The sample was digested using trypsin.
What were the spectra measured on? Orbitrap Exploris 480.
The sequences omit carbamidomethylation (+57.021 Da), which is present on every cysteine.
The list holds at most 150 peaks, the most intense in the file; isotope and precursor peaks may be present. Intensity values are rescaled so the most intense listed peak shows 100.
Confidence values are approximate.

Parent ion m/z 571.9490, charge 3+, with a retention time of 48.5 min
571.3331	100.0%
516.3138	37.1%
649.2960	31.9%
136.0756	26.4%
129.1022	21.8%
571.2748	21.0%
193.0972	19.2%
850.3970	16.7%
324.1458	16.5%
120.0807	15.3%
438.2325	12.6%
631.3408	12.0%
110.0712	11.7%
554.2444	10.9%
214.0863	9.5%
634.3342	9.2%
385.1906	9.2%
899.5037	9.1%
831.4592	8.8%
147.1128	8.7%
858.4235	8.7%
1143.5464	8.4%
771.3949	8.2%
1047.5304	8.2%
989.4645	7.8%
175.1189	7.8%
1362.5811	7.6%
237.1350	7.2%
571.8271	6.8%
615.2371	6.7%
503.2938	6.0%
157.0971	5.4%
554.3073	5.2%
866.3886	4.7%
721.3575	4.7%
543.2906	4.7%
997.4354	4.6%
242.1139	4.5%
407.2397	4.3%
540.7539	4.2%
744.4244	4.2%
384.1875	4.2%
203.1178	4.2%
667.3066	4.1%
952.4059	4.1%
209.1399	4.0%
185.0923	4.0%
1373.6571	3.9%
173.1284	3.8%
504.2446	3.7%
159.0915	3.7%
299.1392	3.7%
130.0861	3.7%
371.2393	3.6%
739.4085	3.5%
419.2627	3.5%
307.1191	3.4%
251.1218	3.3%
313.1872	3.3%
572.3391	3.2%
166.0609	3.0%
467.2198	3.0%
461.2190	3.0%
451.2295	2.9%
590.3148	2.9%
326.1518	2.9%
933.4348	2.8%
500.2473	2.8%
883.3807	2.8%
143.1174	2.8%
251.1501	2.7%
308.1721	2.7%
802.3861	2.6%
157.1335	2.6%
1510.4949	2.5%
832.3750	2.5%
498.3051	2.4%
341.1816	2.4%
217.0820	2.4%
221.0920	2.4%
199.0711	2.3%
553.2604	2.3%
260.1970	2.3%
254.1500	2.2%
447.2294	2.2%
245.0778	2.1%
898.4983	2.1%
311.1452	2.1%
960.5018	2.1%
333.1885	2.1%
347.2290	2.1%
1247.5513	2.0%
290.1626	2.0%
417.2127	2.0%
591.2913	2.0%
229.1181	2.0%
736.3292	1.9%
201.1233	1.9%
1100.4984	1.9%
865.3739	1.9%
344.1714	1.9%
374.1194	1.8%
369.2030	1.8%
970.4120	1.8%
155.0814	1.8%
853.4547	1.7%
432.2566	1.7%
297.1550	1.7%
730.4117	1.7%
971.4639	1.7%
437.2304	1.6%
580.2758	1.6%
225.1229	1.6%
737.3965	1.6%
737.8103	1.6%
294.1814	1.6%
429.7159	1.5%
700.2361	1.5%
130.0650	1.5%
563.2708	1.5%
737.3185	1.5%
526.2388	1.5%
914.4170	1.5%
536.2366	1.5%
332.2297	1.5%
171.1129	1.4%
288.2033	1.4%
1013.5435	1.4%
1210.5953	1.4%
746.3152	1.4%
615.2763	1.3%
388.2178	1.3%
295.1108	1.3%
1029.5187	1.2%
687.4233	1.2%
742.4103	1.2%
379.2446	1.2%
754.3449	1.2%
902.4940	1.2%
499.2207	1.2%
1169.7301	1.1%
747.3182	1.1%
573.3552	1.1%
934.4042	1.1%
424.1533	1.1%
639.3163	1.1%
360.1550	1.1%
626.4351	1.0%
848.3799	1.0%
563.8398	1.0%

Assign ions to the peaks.
m/z 147.1128: y1
m/z 332.2297: y3
m/z 419.2627: y4
m/z 516.3138: y5
m/z 631.3408: y6
m/z 744.4244: y7
m/z 831.4592: y8
m/z 960.5018: y9
m/z 1047.5304: y10
m/z 1210.5953: y11
m/z 1373.6571: y12
m/z 185.0923: b2
m/z 242.1139: b3
m/z 341.1816: b4
m/z 504.2446: b5
m/z 667.3066: b6
m/z 754.3449: b7
m/z 883.3807: b8
m/z 970.4120: b9
m/z 129.1022: y1-18
m/z 130.0861: y1-17
m/z 498.3051: y5-18
m/z 1029.5187: y10-18
m/z 649.2960: b6-18
m/z 736.3292: b7-18
m/z 865.3739: b8-18
m/z 952.4059: b9-18
m/z 157.0971: a2
m/z 313.1872: a4
m/z 639.3163: a6
m/z 254.1500: int. PGV
m/z 417.2127: int. PGVY
m/z 580.2758: int. PGVYY
m/z 136.0756: imm. Y

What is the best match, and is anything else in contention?
SPGVYYSESIDPSGKK (confidence 99%)